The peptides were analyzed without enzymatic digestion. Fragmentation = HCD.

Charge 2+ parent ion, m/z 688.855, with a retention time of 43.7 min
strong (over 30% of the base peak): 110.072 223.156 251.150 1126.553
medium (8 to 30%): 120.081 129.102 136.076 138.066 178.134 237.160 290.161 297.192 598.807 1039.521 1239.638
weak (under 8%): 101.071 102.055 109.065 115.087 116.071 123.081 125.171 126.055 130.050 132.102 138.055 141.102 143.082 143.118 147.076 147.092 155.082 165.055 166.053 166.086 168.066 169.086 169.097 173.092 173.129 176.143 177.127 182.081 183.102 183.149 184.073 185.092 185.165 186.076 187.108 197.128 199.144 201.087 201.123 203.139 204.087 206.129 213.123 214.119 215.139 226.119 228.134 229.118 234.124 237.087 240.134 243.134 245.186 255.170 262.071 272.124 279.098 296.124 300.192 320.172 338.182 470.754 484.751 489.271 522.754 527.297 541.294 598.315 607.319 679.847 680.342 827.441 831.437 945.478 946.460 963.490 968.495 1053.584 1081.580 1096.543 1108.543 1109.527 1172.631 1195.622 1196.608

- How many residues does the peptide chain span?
  11 residues in total.

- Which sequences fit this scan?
  HISPDRVYINY 99%

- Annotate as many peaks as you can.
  {"y1": 182.081, "y2": 296.124, "y6": 827.441, "y8": 1039.521, "y9": 1126.553, "y10": 1239.638, "b2": 251.150, "b3": 338.182, "b8": 968.495, "b8++": 484.751, "b9": 1081.580, "b9++": 541.294, "b10": 1195.622, "b10++": 598.315, "y2-NH3": 279.098, "y9-H2O": 1108.543, "y9-NH3": 1109.527, "b3-H2O": 320.172, "a2": 223.156, "a9": 1053.584, "parent-H2O++": 679.847, "parent-NH3++": 680.342, "internal IS-CO": 173.129, "internal SP": 185.092, "internal IS": 201.123, "internal IN": 228.134, "H immonium": 110.072, "Y immonium": 136.076}